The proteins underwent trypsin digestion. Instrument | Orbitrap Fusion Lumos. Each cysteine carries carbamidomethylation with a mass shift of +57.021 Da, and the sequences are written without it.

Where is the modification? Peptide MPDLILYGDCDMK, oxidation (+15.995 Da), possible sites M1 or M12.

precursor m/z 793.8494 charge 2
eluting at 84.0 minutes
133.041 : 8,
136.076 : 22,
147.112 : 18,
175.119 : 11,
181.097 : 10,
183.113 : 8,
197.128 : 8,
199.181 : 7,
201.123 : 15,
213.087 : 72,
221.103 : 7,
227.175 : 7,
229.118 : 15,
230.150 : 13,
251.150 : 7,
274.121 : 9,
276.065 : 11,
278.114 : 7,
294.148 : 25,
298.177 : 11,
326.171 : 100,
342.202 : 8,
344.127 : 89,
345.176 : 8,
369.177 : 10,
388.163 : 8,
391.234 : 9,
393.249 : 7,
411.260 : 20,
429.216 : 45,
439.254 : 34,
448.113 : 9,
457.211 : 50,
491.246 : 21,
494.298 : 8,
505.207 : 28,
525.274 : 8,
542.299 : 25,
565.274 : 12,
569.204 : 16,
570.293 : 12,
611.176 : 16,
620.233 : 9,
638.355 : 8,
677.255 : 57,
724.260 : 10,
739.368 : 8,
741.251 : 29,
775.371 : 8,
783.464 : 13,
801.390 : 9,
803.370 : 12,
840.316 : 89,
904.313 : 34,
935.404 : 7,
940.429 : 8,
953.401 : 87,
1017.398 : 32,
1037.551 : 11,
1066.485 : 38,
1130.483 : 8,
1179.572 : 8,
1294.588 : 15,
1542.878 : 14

MPDLILYGDCDM(ox)K, with M12 as the site. Fits M12, not M1: b3 at 344.127, b4 at 457.211 and y7 at 904.313.

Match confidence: 0.99
Fragment annotation: {"326.17": "int. PDL", "344.13": "b3", "840.32": "y7-CH4SO", "953.40": "y8-CH4SO", "677.26": "y6-CH4SO", "457.21": "b4", "429.22": "a4", "1066.49": "y9-CH4SO", "439.25": "int. PDLI", "904.31": "y7", "1017.40": "y8", "741.25": "y6", "505.21": "y4-CH4SO", "294.15": "y2", "542.30": "a5", "136.08": "imm(Y)", "147.11": "y1", "569.20": "y4", "1294.59": "y11-CH4SO", "230.15": "y2-CH4SO", "570.29": "b5", "448.11": "int. GDCD", "620.23": "y5-CH4SO", "342.20": "int. DLI", "1179.57": "y10-CH4SO", "1130.48": "y9", "345.18": "y3-CH4SO"}